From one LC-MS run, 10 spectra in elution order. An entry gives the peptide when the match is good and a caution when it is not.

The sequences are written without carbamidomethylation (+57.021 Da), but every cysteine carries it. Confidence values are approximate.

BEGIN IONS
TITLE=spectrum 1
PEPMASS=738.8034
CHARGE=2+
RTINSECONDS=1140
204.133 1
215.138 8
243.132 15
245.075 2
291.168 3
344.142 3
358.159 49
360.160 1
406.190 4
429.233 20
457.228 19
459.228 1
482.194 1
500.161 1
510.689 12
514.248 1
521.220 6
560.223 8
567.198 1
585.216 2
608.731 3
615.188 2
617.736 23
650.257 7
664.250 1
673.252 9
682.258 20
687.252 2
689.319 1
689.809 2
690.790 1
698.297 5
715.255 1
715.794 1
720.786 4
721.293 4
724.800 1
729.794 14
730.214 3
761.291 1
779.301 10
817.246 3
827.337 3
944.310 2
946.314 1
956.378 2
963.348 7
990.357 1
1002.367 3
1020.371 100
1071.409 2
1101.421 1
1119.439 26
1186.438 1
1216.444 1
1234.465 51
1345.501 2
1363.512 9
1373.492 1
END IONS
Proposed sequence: IEDVGS[Dehydrated]DEEDDSGK
Conf.: 0.75
Alternative assignments: IEDVGSD[Dehydrated]EEDDSGK (prob. 0.15)
The fragments leave the site open.
Ion assignments for the leading candidate:
| m/z | ion |
|---|---|
| 204.133 | y2 |
| 215.138 | a2 |
| 243.132 | b2 |
| 245.075 | int ED |
| 291.168 | y3 |
| 344.142 | int EDV |
| 358.159 | b3 |
| 406.190 | y4 |
| 429.233 | a4 |
| 457.228 | b4 |
| 510.689 | y10^2+ |
| 514.248 | b5 |
| 521.220 | y5 |
| 560.223 | y11^2+ |
| 608.731 | y12-H2O^2+ |
| 617.736 | y12^2+ |
| 650.257 | y6 |
| 673.252 | y13-H2O^2+ |
| 682.258 | y13^2+ |
| 698.297 | b7 |
| 729.794 | p-H2O^2+ |
| 761.291 | y7-H2O |
| 779.301 | y7 |
| 827.337 | b8 |
| 946.314 | y9-NH3 |
| 956.378 | b9 |
| 963.348 | y9 |
| 1002.367 | y10-H2O |
| 1020.371 | y10 |
| 1071.409 | b10 |
| 1101.421 | y11-H2O |
| 1119.439 | y11 |
| 1186.438 | b11 |
| 1216.444 | y12-H2O |
| 1234.465 | y12 |
| 1345.501 | y13-H2O |
| 1363.512 | y13 |

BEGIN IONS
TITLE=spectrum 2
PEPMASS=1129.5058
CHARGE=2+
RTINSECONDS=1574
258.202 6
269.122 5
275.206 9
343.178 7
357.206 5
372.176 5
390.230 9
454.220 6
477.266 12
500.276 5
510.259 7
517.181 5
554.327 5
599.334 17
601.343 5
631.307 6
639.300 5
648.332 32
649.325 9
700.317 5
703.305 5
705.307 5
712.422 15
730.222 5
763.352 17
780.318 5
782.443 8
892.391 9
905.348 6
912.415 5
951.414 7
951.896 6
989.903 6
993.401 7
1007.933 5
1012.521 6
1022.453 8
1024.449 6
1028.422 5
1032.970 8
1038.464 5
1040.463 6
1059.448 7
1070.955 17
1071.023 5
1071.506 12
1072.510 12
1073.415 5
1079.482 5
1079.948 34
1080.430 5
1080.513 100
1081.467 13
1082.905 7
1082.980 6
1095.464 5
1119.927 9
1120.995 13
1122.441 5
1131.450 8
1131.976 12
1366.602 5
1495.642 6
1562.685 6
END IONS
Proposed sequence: KLEEVLS[Phospho]TEGAEEN[Deamidated]GNSDKK
Conf.: 0.90
Mods: phosphorylation on S7 and deamidation on N14 | Calculated monoisotopic mass: 2256.9999 Da | Species: Homo sapiens | Order not shown by the fragments: K1-E4, S7-E12, G15-N16
Ion assignments:
| m/z | ion |
|---|---|
| 275.206 | y2 |
| 372.176 | int LEE |
| 390.230 | y3 |
| 477.266 | y4 |
| 500.276 | b4 |
| 599.334 | b5 |
| 631.307 | y6-NH3 |
| 648.332 | y6 |
| 712.422 | b6 |
| 763.352 | y7 |
| 892.391 | y8 |
| 1080.513 | p-H3PO4^2+ |
| 1120.995 | p-NH3^2+ |
| 1366.602 | b12 |
| 1495.642 | b13 |

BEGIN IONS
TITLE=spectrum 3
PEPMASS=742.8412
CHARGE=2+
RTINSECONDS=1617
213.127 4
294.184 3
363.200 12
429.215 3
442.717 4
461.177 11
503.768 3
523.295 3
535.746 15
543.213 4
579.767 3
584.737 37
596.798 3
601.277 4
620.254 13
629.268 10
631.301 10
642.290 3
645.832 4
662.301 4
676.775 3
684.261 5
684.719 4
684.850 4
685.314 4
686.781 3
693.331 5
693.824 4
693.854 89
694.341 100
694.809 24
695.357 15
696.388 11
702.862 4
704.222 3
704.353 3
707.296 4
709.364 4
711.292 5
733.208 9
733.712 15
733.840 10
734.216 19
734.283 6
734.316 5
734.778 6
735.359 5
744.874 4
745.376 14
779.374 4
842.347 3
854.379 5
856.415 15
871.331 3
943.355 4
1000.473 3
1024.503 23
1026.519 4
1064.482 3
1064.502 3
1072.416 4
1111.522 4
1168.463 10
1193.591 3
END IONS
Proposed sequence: PPVS[Phospho]PAPQPTEER
Conf.: 0.55
Alternative assignments: other (prob. 0.45)
Ion assignments:
| m/z | ion |
|---|---|
| 294.184 | b3 |
| 363.200 | b4-H3PO4 |
| 461.177 | b4 |
| 596.798 | y11-H3PO4^2+ |
| 601.277 | a6 |
| 629.268 | b6 |
| 631.301 | y5 |
| 685.314 | y12-H2O^2+ |
| 693.854 | p-H3PO4^2+ |
| 733.840 | p-H2O^2+ |
| 854.379 | b8 |
| 856.415 | y7 |
| 1024.503 | y9 |

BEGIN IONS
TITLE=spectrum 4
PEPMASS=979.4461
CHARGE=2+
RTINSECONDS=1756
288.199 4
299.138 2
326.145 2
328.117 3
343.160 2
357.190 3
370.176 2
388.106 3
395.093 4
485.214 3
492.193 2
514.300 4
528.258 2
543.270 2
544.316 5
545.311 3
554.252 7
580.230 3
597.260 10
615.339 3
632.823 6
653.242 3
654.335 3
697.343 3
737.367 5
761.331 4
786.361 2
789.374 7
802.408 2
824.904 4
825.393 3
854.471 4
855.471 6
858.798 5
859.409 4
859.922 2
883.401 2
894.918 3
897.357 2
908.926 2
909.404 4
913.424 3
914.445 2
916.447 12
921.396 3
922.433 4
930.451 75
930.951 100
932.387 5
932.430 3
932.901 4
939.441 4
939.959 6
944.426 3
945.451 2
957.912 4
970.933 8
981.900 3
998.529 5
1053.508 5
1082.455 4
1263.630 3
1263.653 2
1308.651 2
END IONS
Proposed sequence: AAS[Phospho]AGQEPLHNEELAGAGR
Conf.: 0.99
Mods: phosphorylation on S3 | Calculated monoisotopic mass: 1956.8691 Da | Species: Homo sapiens | Order not shown by the fragments: A1-S3, G5-E7, P8-L9, L14-R19
Ion assignments:
| m/z | ion |
|---|---|
| 544.316 | y6 |
| 597.260 | b7-H3PO4 |
| 789.374 | y15^2+ |
| 802.408 | y8 |
| 824.904 | y16^2+ |
| 859.409 | y17-H3PO4^2+ |
| 894.918 | y18-H3PO4^2+ |
| 916.447 | y9 |
| 930.451 | p-H3PO4^2+ |
| 930.951 | p-H3PO4^2+ iso1 |
| 970.933 | p-NH3^2+ |
| 1053.508 | y10 |
| 1263.653 | y12 |

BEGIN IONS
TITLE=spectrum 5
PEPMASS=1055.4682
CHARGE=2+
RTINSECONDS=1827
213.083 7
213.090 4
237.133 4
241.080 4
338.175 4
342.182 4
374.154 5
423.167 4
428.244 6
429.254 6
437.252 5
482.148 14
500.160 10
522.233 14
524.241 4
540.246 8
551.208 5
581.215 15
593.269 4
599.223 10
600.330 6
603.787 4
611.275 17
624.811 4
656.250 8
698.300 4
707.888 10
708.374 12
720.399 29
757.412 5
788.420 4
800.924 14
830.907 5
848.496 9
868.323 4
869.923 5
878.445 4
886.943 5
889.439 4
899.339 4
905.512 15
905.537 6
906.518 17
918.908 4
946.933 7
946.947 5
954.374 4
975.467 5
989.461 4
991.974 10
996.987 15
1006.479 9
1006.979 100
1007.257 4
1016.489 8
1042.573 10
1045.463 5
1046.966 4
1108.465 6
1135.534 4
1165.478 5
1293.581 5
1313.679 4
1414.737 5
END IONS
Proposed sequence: TDHSVASS[Phospho]PSSAISTATPSPK via the M+2 peak
Conf.: 0.30
Alternative assignments: TDHSVASSPSS[Phospho]AISTATPSPK via the M+2 peak (prob. 0.20); TDHSVASSPS[Phospho]SAISTATPSPK via the M+2 peak (prob. 0.10); other (prob. 0.40)
The fragments leave the site open.
Ion assignments for the leading candidate:
| m/z | ion |
|---|---|
| 423.167 | b4-H2O |
| 428.244 | y4 |
| 522.233 | b5-H2O |
| 540.246 | b5 |
| 593.269 | b6-H2O |
| 600.330 | y6 |
| 611.275 | b6 |
| 698.300 | b7 |
| 788.420 | y8 |
| 1045.463 | p-H2O^2+ |

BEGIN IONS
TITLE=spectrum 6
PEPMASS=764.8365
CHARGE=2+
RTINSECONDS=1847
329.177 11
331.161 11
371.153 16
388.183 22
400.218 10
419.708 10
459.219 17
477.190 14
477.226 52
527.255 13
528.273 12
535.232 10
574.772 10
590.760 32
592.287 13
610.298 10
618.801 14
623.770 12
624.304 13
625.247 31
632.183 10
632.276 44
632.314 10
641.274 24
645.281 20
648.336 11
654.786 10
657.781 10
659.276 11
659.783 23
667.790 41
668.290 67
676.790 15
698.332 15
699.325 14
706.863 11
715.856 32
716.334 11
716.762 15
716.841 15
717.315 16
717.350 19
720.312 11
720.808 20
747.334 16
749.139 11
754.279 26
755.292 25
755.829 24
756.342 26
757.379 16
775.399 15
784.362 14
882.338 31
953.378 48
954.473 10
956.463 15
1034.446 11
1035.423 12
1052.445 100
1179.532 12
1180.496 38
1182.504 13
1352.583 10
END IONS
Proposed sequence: KS[Phospho]PTMEQAVQTASA
Conf.: 0.85
Alternative assignments: KSPT[Phospho]MEQAVQTASA (prob. 0.10)
The fragments leave the site open.
Mods: phosphorylation on S2 | Calculated monoisotopic mass: 1527.6640 Da | Species: Homo sapiens | Order not shown by the fragments: K1-M5
Ion assignments for the leading candidate:
| m/z | ion |
|---|---|
| 331.161 | y4-H2O |
| 388.183 | int QTAS |
| 400.218 | int AVQT |
| 459.219 | y5-H2O |
| 477.190 | b8^2+ |
| 477.226 | y5 |
| 527.255 | b5-H3PO4 |
| 590.760 | b10^2+ |
| 592.287 | b11-H3PO4^2+ |
| 625.247 | b5 |
| 632.276 | b11-H2O^2+ |
| 641.274 | b11^2+ |
| 667.790 | b12-H2O^2+ |
| 668.290 | b12-NH3^2+ |
| 676.790 | b12^2+ |
| 715.856 | p-H3PO4^2+ |
| 720.312 | b13^2+ |
| 754.279 | b6 |
| 755.829 | p-H2O^2+ |
| 757.379 | y8-H2O |
| 775.399 | y8 |
| 784.362 | b7-H3PO4 |
| 882.338 | b7 |
| 953.378 | b8 |
| 954.473 | b9-H3PO4 |
| 1034.446 | b9-H2O |
| 1035.423 | b9-NH3 |
| 1052.445 | b9 |
| 1180.496 | b10 |
| 1352.583 | b12 |

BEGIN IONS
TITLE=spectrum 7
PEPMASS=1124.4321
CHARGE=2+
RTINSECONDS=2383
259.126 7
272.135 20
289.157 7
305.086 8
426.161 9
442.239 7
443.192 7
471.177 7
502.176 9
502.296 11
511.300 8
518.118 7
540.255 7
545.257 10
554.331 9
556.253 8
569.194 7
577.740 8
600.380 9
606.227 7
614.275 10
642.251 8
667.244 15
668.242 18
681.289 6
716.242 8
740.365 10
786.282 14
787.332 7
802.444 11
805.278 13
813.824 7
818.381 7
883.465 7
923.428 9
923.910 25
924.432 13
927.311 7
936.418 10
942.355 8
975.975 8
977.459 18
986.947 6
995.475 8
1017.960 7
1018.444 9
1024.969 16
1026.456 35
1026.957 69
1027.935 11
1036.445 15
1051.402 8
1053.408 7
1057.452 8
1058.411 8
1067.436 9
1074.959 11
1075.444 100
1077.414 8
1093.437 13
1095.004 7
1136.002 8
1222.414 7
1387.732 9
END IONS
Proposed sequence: RDS[Phospho]LDS[Phospho]STEAS[Phospho]GSDVVLGGR
Conf.: 0.10
Alternative assignments: RDS[Phospho]LDSS[Phospho]TEAS[Phospho]GSDVVLGGR (prob. 0.10); RDS[Phospho]LDS[Phospho]STEASGS[Phospho]DVVLGGR (prob. 0.05); RDS[Phospho]LDSSTEAS[Phospho]GS[Phospho]DVVLGGR (prob. 0.05); other (prob. 0.70)
The fragments leave the site open.
Ion assignments for the leading candidate:
| m/z | ion |
|---|---|
| 272.135 | b2 |
| 289.157 | y3 |
| 540.255 | y11-H2O^2+ |
| 600.380 | y6 |
| 667.244 | b5 |
| 802.444 | y8 |
| 1026.456 | y10 |
| 1053.408 | b9-H3PO4 |
| 1075.444 | p-H3PO4^2+ |
| 1222.414 | b10 |

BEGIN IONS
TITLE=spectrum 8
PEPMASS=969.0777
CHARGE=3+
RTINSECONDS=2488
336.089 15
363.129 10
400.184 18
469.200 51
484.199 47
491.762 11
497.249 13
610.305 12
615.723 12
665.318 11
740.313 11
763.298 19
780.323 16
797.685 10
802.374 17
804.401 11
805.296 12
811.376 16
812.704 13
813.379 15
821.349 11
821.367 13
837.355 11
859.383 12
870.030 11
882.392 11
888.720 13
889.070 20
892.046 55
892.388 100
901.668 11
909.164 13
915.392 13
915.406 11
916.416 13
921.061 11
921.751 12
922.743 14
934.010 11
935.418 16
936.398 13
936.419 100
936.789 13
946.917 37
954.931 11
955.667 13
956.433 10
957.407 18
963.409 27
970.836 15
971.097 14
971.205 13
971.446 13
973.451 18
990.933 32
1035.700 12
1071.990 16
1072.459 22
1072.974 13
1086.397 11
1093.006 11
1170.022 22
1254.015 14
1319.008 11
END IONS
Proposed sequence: GSSPAS[Phospho]PVYSSSDTVACHLTHTVPCAH
Conf.: 0.75
Alternative assignments: GSS[Phospho]PASPVYSSSDTVACHLTHTVPCAH (prob. 0.10); other (prob. 0.15)
The fragments leave the site open.
Species: Homo sapiens
Ion assignments for the leading candidate:
| m/z | ion |
|---|---|
| 400.184 | b5 |
| 469.200 | b6-H3PO4 |
| 484.199 | y4 |
| 665.318 | b8-H3PO4 |
| 763.298 | b8 |
| 802.374 | y14^2+ |
| 821.367 | y7 |
| 892.046 | y24^3+ |
| 892.388 | y24^3+ iso1 |
| 915.406 | b10-H3PO4 |
| 921.061 | y25^3+ |
| 936.419 | p-H3PO4^3+ |
| 946.917 | y17^2+ |
| 963.409 | p-NH3^3+ |
| 1170.022 | y21^2+ |

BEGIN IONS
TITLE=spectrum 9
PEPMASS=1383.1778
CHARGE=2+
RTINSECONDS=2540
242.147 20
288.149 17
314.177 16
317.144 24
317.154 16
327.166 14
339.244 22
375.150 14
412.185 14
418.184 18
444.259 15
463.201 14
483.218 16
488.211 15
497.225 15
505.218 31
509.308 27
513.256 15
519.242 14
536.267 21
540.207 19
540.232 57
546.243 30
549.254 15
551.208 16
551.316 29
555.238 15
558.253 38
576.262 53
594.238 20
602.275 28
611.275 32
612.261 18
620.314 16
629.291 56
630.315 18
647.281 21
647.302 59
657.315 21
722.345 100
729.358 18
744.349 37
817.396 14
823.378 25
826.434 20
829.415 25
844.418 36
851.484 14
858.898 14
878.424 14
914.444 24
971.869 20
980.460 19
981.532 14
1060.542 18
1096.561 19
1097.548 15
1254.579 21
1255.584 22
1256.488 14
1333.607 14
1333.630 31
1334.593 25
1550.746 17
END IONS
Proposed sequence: TSSTQAAPVAVTTPTVSSGQATPTS[Phospho]PIK
Conf.: 0.80
Alternative assignments: TSSTQAAPVAVTTPTVSSGQATPT[Phospho]SPIK (prob. 0.05); other (prob. 0.15)
The fragments leave the site open.
Species: Homo sapiens
Ion assignments for the leading candidate:
| m/z | ion |
|---|---|
| 317.144 | int STQ |
| 505.218 | b5 |
| 558.253 | b6-H2O |
| 576.262 | b6 |
| 629.291 | b7-H2O |
| 647.302 | b7 |
| 722.345 | y6 |
| 744.349 | b8 |
| 817.396 | y16-H2O^2+ |
| 823.378 | y7 |
| 914.444 | b10 |
| 981.532 | y10-H3PO4 |
| 1096.561 | b12-H2O |
| 1097.548 | b12-NH3 |
| 1550.746 | y15 |

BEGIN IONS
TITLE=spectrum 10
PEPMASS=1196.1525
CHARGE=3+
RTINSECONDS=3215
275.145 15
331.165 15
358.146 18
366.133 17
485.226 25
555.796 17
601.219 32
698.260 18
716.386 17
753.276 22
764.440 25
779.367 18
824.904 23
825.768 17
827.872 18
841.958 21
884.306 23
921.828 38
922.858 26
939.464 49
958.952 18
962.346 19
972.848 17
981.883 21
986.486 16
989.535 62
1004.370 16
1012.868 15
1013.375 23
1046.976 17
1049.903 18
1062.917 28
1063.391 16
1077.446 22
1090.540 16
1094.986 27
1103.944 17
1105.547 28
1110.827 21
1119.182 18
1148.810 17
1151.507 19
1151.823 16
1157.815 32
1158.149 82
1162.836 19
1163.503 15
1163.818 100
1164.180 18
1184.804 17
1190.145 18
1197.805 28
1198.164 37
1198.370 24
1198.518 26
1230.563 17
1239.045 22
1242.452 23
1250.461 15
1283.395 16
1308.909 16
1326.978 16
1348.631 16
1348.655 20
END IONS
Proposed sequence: RCS[Phospho]VTS[Phospho]MESTVSSGTQTT[Phospho]VQDDPEQFEVIK
Conf.: 0.10
Alternative assignments: RCS[Phospho]VTS[Phospho]MESTVSS[Phospho]GTQTTVQDDPEQFEVIK (prob. 0.10); RCS[Phospho]VTS[Phospho]MESTVS[Phospho]SGTQTTVQDDPEQFEVIK (prob. 0.10); RCS[Phospho]VTS[Phospho]MESTVSSGTQT[Phospho]TVQDDPEQFEVIK (prob. 0.10); other (prob. 0.60)
The fragments leave the site open.
Ion assignments for the leading candidate:
| m/z | ion |
|---|---|
| 485.226 | b4-H3PO4 |
| 601.219 | b10-H3PO4^2+ |
| 753.276 | b6-H3PO4 |
| 884.306 | b7-H3PO4 |
| 958.952 | y17-H3PO4^2+ |
| 989.535 | y8 |
| 1013.375 | b8-H3PO4 |
| 1094.986 | y19^2+ |
| 1163.503 | p-H3PO4^3+ |
| 1190.145 | p-H2O^3+ |
| 1198.370 | b9 |
| 1250.461 | b22-H3PO4^2+ |

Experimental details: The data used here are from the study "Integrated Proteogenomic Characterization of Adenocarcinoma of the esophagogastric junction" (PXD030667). organism=Homo sapiens. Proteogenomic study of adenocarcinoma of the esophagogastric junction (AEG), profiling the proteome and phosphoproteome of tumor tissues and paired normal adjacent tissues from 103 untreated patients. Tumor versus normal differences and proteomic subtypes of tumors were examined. Enzyme: trypsin. Instrument: autoflex.